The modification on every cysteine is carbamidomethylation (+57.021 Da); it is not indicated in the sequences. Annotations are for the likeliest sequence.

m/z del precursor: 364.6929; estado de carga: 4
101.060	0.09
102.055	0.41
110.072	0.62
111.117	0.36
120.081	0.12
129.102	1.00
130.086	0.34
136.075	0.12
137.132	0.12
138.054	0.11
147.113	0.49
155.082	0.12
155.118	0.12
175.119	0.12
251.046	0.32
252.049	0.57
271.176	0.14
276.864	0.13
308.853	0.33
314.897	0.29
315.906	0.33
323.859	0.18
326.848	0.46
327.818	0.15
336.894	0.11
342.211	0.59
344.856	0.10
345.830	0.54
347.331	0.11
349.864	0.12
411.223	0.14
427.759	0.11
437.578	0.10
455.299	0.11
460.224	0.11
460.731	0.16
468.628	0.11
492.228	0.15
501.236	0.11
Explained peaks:
147.11  y1 +K
411.22  y3 +YT
501.24  y8++
271.18  b3 +KAA
342.21  b4 +A
455.30  b5 +L
129.10  y1-H2O
130.09  y1-NH3
492.23  y8-H2O++
102.06  immonium E
136.08  immonium Y
Interpretation: KAAALEAM[Oxidation]KDYTK
How sure: probable, 90%
Runners-up: none close
Modified residues: oxidation on M8
Calculated monoisotopic mass: 1454.7439 Da
Precursor error: -1.0 ppm
Explained intensity: 37%
Order not shown by the fragments: K1-A3, E6-D10, Y11-T12

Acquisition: Organisms in this study: Homo sapiens and Mus musculus. Conditions of this sample: material: heart; time: neonatal (postnatal day 1); extract: mitochondria-enriched protein extract. The sample was digested using trypsin. Run on Q Exactive.